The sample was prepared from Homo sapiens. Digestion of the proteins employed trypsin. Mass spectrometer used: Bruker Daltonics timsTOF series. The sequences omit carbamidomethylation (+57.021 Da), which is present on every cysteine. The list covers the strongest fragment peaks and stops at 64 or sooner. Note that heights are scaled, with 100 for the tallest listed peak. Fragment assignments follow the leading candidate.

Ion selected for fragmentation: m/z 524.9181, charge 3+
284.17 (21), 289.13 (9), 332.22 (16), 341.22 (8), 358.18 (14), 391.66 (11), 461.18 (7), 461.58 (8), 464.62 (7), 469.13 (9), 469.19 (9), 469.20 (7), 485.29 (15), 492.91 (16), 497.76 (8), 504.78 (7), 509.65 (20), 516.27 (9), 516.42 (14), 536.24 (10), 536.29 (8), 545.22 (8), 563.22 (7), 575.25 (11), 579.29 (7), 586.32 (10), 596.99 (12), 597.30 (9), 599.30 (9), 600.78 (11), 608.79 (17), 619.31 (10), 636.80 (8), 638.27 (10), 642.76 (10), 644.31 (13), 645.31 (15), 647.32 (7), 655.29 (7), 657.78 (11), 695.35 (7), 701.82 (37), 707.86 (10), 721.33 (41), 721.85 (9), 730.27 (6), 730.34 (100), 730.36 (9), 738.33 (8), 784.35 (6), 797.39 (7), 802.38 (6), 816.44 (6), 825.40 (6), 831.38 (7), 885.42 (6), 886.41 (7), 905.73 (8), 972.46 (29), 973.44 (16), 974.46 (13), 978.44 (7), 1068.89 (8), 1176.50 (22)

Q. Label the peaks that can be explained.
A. 284.17 y2, 579.29 y5-H2O, 597.30 y5, 608.79 y10++, 644.31 y11++, 701.82 y12++, 721.33 y13-H2O++, 730.34 y13++, 885.42 y7, 972.46 y8

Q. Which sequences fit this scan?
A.
#1 LGDAMLSCKPSEHK, 99%

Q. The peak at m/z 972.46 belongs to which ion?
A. Ion y8 is the peak at m/z 972.46: the last 8 residues (SCKPSEHK), charge 1+.